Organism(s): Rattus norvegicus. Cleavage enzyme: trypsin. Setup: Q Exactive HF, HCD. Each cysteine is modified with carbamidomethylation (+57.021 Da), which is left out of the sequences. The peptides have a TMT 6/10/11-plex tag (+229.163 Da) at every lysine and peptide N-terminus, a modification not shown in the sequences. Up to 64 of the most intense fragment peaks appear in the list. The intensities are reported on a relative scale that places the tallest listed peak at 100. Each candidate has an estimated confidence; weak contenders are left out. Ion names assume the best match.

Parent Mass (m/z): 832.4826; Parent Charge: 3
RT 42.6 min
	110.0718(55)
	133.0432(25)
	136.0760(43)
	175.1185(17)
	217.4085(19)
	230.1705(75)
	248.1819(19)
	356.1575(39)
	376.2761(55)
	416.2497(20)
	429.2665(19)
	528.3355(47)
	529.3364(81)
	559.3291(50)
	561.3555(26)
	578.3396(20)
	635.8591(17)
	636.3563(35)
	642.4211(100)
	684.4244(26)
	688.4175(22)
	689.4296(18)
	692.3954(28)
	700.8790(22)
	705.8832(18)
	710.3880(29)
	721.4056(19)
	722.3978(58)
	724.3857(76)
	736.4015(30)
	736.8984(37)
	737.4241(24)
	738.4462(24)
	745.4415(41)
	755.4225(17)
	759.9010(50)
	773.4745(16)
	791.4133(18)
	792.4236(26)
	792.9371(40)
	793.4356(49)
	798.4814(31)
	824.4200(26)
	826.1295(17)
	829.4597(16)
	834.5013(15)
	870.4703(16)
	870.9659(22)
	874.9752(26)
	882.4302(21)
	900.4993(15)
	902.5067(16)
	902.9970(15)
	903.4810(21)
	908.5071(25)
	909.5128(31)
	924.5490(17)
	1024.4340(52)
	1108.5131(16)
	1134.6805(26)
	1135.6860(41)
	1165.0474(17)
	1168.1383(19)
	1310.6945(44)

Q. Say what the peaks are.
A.
230.1705	tag ion
110.0718	immonium H
376.2761	y1
798.4814	b10^2
692.3954	y4
684.4244	b8^2
561.3555	y3
792.4236	y12^2
578.3396	b6^2
902.5067	b12^2
829.4597	y5
900.4993	y6

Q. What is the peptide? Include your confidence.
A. DLKPENVLLDAHMNAK
Confidence: very strong

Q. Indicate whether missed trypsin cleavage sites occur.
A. No missed cleavages.

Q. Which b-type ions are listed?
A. b6, b8, b10 and b12.